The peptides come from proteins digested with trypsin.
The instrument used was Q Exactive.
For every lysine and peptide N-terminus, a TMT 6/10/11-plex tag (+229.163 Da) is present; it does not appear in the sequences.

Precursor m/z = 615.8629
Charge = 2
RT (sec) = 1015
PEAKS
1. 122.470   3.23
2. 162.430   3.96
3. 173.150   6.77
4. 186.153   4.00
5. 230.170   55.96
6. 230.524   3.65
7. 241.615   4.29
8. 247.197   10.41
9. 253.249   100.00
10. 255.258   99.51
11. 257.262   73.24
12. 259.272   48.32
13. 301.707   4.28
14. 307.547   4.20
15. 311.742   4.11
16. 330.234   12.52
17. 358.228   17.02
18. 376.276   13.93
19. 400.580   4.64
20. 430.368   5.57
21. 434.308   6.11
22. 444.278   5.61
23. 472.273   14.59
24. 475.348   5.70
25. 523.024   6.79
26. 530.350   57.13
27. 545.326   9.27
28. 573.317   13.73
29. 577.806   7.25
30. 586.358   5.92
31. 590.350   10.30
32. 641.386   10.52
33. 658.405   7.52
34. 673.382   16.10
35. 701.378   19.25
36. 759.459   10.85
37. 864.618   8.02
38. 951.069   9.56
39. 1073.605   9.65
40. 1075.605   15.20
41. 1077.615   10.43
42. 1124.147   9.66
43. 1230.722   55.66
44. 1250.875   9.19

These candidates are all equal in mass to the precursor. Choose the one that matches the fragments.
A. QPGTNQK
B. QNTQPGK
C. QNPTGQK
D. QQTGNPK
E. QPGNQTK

B, which is QNTQPGK.

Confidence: 99%
Matched peaks:
530.350  y3
230.170  intact tag
1230.722  p
701.378  b4
358.228  b1
673.382  a4
472.273  b2
376.276  y1
573.317  b3
330.234  a1
759.459  y5
641.386  y4-NH3
545.326  a3
658.405  y4
444.278  a2